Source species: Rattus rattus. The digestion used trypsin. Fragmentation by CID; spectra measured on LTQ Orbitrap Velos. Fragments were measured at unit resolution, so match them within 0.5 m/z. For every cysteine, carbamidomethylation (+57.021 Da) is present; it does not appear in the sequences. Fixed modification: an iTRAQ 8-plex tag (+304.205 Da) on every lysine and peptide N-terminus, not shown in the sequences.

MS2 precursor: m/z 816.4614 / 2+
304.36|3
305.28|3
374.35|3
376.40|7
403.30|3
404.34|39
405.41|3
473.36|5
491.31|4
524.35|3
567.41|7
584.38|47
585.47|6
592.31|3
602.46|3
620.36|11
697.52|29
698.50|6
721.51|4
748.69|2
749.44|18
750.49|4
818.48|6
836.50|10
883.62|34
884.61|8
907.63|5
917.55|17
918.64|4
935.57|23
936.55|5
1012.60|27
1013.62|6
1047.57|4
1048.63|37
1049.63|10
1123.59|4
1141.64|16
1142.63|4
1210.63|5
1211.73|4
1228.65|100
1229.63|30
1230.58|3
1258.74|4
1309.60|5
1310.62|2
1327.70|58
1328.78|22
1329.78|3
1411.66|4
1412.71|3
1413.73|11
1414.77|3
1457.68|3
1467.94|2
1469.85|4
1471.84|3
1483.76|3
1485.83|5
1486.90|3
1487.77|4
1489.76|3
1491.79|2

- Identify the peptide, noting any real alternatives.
    VSEESVLPLAQR 99%

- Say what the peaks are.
  374.35: y3, 376.40: a1, 404.34: b1, 405.41: b1 iso1, 473.36: b2-H2O, 491.31: b2, 567.41: y5-NH3, 584.38: y5, 585.47: y5 iso1, 592.31: a3, 602.46: b3-H2O, 620.36: b3, 697.52: y6, 698.50: y6 iso1, 721.51: a4, 749.44: b4, 750.49: b4 iso1, 818.48: b5-H2O, 836.50: b5, 883.62: y8, 884.61: y8 iso1, 907.63: a6, 917.55: b6-H2O, 918.64: b6-H2O iso1, 935.57: b6, 936.55: b6 iso1, 1012.60: y9, 1013.62: y9 iso1, 1048.63: b7, 1049.63: b7 iso1, 1123.59: y10-H2O, 1141.64: y10, 1142.63: y10 iso1, 1210.63: y11-H2O, 1228.65: y11, 1229.63: y11 iso1, 1258.74: b9, 1329.78: b10